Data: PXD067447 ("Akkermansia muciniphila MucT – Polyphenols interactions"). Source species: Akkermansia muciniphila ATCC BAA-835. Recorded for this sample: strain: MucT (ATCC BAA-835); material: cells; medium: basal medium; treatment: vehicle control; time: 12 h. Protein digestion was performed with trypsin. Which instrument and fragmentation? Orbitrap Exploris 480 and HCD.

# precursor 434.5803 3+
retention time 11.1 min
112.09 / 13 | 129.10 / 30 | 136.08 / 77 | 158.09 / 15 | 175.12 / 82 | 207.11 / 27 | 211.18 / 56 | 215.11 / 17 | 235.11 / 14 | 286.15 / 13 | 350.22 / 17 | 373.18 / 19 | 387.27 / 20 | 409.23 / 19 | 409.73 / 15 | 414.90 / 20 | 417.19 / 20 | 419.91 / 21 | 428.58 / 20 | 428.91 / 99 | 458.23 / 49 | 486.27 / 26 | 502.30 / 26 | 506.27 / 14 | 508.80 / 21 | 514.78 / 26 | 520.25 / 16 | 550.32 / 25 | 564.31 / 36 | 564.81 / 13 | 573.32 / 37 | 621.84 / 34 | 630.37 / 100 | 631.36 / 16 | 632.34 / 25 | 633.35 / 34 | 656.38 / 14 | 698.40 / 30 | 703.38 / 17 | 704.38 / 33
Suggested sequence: RESLTGRDIVR, 0.99
Mods: none | Calculated monoisotopic mass: 1300.7211 Da | Mass error: -1.6 ppm | Backbone bonds with an ion: 8 of 10 | Residues whose order the peaks leave open: T5-R7
Peak assignments: R-NH3 immonium at 112.09, y1-NH3 at 158.09, y1 at 175.12, b2 at 286.15, b3 at 373.18, y3 at 387.27, precursor-H2O^3 at 428.58, precursor-NH3^3 at 428.91, b8^2 at 458.23, b4 at 486.27, y4 at 502.30, b9-NH3^2 at 506.27, y9^2 at 508.80, b9^2 at 514.78, b10^2 at 564.31, y10-NH3^2 at 564.81, y10^2 at 573.32, y6-NH3 at 698.40